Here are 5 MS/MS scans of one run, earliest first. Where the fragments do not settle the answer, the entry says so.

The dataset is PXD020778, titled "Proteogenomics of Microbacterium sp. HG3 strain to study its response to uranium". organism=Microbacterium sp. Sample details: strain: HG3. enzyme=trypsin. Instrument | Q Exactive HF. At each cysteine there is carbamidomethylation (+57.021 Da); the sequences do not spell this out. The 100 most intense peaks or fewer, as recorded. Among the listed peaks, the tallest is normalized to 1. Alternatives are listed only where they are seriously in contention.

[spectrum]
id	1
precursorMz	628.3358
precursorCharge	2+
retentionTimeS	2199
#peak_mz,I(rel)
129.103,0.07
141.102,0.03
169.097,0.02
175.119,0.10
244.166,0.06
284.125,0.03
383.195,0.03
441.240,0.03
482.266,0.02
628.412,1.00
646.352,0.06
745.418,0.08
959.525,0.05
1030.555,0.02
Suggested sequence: GAPADVVVAETAR, 90%
Peak identities: [(175.119, "y1 +R"), (646.352, "y6"), (745.418, "y7 +V"), (959.525, "y9 +DV"), (1030.555, "y10 +A"), (141.102, "int AP-CO"), (169.097, "int AP"), (284.125, "int PAD"), (383.195, "int PADV")]

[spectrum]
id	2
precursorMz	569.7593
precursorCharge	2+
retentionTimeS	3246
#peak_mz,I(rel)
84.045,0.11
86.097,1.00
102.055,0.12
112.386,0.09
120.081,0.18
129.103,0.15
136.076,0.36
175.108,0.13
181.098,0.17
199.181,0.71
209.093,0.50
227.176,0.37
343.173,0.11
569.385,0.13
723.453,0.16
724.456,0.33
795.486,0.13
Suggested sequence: LIEM(ox)GMEGSVG, 35%; LIEMGM(ox)EGSVG, 20%
Peak identities (top candidate): [(175.108, "y2 +VG"), (227.176, "b2 +LI"), (199.181, "a2"), (84.045, "imm E-H2O"), (86.097, "imm L/I"), (102.055, "imm E")]

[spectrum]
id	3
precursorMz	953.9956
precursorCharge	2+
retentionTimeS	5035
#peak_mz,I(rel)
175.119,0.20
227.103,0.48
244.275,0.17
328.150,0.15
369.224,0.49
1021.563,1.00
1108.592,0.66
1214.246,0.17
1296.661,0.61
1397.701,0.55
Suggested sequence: LGLPETGMSPAWAGVAPPR, 90%
Peak identities: [(175.119, "y1 +R"), (369.224, "y3 +PP"), (1021.563, "y10"), (1108.592, "y11 +S"), (1296.661, "y13 +GM"), (1397.701, "y14 +T"), (227.103, "int PE"), (328.150, "int PET")]

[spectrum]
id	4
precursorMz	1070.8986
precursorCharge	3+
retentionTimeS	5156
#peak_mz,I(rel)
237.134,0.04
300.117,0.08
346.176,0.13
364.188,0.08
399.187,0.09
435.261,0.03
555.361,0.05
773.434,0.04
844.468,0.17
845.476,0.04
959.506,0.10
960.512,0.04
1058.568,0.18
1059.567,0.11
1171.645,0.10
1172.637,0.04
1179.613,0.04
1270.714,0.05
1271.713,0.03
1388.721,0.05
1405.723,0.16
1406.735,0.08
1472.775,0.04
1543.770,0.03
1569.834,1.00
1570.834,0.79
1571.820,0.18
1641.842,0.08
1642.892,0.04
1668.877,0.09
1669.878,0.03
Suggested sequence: LSYVNSDKGITNLHVPSDVIVDASMPALVR, 90%
Peak identities: [(555.361, "y5"), (773.434, "y7 +SM"), (844.468, "y8 +A"), (959.506, "y9 +D"), (1058.568, "y10 +V"), (1171.645, "y11 +I"), (1270.714, "y12 +V"), (1472.775, "y14 +SD"), (1569.834, "y15 +P"), (1668.877, "y16 +V"), (364.188, "b3 +LSY"), (1405.723, "b13"), (1641.842, "b15 +HV"), (346.176, "b3-H2O"), (1388.721, "b13-NH3"), (237.134, "int HV"), (300.117, "int PSD"), (399.187, "int VPSD"), (845.476, "y8 iso1"), (960.512, "y9 iso1"), (1059.567, "y10 iso1"), (1271.713, "y12 iso1"), (1406.735, "b13 iso1"), (1570.834, "y15 iso1"), (1669.878, "y16 iso1")]

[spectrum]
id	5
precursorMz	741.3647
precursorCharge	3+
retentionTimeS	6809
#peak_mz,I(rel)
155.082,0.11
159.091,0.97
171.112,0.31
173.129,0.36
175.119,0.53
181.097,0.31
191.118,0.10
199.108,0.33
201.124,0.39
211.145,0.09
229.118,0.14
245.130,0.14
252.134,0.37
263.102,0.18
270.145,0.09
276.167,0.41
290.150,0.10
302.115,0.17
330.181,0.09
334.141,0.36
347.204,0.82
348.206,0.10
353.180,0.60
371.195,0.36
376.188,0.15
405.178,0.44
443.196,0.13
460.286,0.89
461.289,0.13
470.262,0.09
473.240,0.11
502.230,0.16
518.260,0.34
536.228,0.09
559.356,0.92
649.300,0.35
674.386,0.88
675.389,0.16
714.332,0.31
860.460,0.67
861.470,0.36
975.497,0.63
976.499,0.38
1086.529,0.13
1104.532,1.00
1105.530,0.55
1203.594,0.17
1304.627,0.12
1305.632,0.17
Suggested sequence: AAFDLMPTATVEDWDVIATR, 99%
Peak identities: [(175.119, "y1 +R"), (276.167, "y2 +T"), (347.204, "y3 +A"), (460.286, "y4 +I"), (559.356, "y5 +V"), (674.386, "y6 +D"), (860.460, "y7 +W"), (975.497, "y8 +D"), (1104.532, "y9 +E"), (1203.594, "y10 +V"), (290.150, "b3 +AAF"), (405.178, "b4 +D"), (518.260, "b5 +L"), (649.300, "b6 +M"), (330.181, "y3-NH3"), (1086.529, "y9-H2O"), (171.112, "int PT-CO"), (173.129, "int TV-CO"), (181.097, "int PT-H2O"), (199.108, "int PT"), (201.124, "int TV"), (229.118, "int DL"), (245.130, "int LM"), (252.134, "int PTA-H2O"), (263.102, "int FD"), (270.145, "int PTA"), (302.115, "int DW"), (334.141, "int AFD"), (371.195, "int PTAT"), (376.188, "int FDL"), (470.262, "int PTATV"), (159.091, "imm W"), (348.206, "y3 iso1"), (461.289, "y4 iso1"), (675.389, "y6 iso1"), (861.470, "y7 iso1"), (976.499, "y8 iso1"), (1105.530, "y9 iso1")]